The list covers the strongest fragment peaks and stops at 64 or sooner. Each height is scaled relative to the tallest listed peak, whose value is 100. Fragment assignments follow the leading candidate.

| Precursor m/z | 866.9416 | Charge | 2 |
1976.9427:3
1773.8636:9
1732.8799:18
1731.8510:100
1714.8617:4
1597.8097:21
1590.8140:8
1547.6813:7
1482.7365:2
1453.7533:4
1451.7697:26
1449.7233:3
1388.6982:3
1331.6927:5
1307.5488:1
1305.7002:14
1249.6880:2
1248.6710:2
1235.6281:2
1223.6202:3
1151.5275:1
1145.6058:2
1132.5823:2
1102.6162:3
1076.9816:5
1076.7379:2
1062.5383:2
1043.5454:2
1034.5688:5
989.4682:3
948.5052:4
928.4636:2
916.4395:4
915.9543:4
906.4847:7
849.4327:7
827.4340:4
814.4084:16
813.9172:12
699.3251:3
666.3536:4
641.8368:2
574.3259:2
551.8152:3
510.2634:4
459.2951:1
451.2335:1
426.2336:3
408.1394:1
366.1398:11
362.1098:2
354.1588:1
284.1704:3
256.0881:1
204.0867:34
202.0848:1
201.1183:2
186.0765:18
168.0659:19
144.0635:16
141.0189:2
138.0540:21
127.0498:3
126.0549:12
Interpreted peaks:
284.1704 y2
510.2634 y4
906.4847 y8
1034.5688 y9
1331.6927 y12
666.3536 y12^2
699.3251 b7
827.4340 b8
1223.6202 b12
1449.7233 b14
1145.6058 y10-18
1732.8799 parent
Potential peptides:
#1 LSSNPAEKPEGLPEHK | probable, 90%
Calculated monoisotopic mass: 1731.8792 Da
Precursor mass error: -6.1 ppm
Cleavages seen: 5 of 15
Protein's organism: Ornithodoros moubata
Observed mass: 1731.869 Da

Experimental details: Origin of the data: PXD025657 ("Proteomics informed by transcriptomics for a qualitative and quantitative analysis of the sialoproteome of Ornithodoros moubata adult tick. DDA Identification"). Source organism: Ornithodoros moubata. Saliva of adult Ornithodoros moubata ticks was analysed separately for females and males to characterise the salivary proteome. Three biological replicate saliva pools per sex were run by label-free DDA LC-MS/MS. Sample details: material: saliva; time: adult. Digestion: trypsin. Spectrometer: TripleTOF 6600.